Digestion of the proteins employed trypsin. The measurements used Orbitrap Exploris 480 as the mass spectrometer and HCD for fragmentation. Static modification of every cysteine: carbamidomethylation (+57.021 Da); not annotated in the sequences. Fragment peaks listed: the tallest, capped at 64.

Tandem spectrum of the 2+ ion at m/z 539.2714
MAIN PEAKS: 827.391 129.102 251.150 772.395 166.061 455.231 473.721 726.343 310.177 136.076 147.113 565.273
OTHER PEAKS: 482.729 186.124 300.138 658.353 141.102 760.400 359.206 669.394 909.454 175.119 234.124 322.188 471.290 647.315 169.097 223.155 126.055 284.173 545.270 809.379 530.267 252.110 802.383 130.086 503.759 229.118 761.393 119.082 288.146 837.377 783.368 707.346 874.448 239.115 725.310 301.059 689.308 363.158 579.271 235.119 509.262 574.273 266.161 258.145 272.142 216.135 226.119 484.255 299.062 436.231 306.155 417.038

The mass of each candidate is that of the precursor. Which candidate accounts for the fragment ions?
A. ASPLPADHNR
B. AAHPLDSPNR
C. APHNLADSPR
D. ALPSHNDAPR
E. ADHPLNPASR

C = APHNLADSPR.

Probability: 90%
Assigned peaks:
y7	772.395
y8^2	455.231
y6	658.353
a2	141.102
y3	359.206
y8	909.454
y1	175.119
b2	169.097
y5	545.270
precursor-H2O^2	530.267
y9^2	503.759
b3-H2O	288.146
int HNLA	436.231
b3	306.155